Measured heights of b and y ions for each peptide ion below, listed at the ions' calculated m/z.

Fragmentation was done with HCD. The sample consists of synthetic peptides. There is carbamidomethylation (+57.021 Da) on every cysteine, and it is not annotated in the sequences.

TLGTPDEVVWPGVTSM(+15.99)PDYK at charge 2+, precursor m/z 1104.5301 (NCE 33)
```
147.113[16%] = y_1
215.139[25%] = b_2
272.160[19%] = b_3
310.176[28%] = y_2
522.256[52%] = y_4
698.334[12%] = y_12^2+
1013.461[12%] = y_9
1110.514[100%] = y_10
1296.593[25%] = y_11
```

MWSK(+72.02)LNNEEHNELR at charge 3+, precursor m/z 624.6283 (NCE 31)
```
175.119[79%] = y_1
209.126[1%] = y_3^2+
266.148[5%] = y_4^2+
288.203[52%] = y_2
318.127[55%] = b_2
405.159[13%] = b_3
417.246[15%] = y_3
463.720[3%] = y_7^2+
520.741[10%] = y_8^2+
531.289[31%] = y_4
577.763[11%] = y_9^2+
634.305[77%] = y_10^2+
668.347[52%] = y_5
734.363[79%] = y_11^2+
777.879[100%] = y_12^2+
797.390[33%] = y_6
870.919[13%] = y_13^2+
926.433[30%] = y_7
1040.476[18%] = y_8
1075.488[2%] = b_8
1154.518[41%] = y_9
1204.530[3%] = b_9
1267.603[30%] = y_10
```

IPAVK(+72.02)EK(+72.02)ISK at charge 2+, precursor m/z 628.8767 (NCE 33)
```
147.113[5%] = y_1
211.144[12%] = b_2
234.145[14%] = y_2
282.181[7%] = b_3
347.229[4%] = y_3
381.250[1%] = b_4
438.755[1%] = y_6^2+
488.290[5%] = y_7^2+
523.808[1%] = y_8^2+
547.345[7%] = y_4
572.335[100%] = y_9^2+
581.366[1%] = b_5
676.388[11%] = y_5
710.408[1%] = b_6
876.504[26%] = y_6
910.524[7%] = b_7
975.572[26%] = y_7
1023.608[1%] = b_8
1046.609[31%] = y_8
1143.662[17%] = y_9
```

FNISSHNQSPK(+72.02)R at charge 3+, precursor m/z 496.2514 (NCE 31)
```
175.119[100%] = y_1
236.648[11%] = y_3^2+
262.119[86%] = b_2
280.164[3%] = y_4^2+
375.203[23%] = b_3
375.235[14%] = y_2
400.688[13%] = b_7^2+
464.717[4%] = b_8^2+
469.744[41%] = y_7^2+
472.288[72%] = y_3
513.260[60%] = y_8^2+
549.267[9%] = b_5
556.776[82%] = y_9^2+
559.320[19%] = y_4
613.318[66%] = y_10^2+
670.339[82%] = y_11^2+
686.326[1%] = b_6
687.378[23%] = y_5
801.421[78%] = y_6
938.480[4%] = y_7
1025.512[8%] = y_8
1112.544[15%] = y_9
```

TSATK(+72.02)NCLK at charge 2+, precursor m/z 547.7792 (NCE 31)
```
147.113[100%] = y_1
189.087[38%] = b_2
260.124[2%] = b_3
260.197[4%] = y_2
338.169[5%] = b_6^2+
420.228[1%] = y_3
497.255[3%] = y_8^2+
561.288[6%] = b_5
675.331[10%] = b_6
```

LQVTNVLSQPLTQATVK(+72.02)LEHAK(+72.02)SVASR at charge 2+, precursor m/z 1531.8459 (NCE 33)
```
175.119[71%] = y_1
242.150[100%] = b_2
519.289[89%] = y_5
556.309[54%] = b_5
655.377[96%] = b_6
927.501[91%] = y_8
1056.543[36%] = y_9
1369.743[36%] = y_11
1468.812[72%] = y_12
```

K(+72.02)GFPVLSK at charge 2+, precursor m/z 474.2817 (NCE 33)
```
147.113[48%] = y_1
234.145[73%] = y_2
258.145[64%] = b_2
272.179[6%] = y_5^2+
347.229[58%] = y_3
405.213[100%] = b_3
446.297[9%] = y_4
502.266[10%] = b_4
543.350[98%] = y_5
601.334[22%] = b_5
690.419[38%] = y_6
747.440[79%] = y_7
```

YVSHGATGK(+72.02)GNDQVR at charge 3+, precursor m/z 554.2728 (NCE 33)
```
175.119[35%] = y_1
274.187[11%] = y_2
402.246[29%] = y_3
444.730[6%] = y_7^2+
517.273[22%] = y_4
544.251[6%] = b_5
615.289[18%] = b_6
631.316[24%] = y_5
688.337[100%] = y_6
716.336[10%] = b_7
773.358[11%] = b_8
888.453[6%] = y_7
945.475[6%] = y_8
973.474[6%] = b_9
1174.581[6%] = y_11
```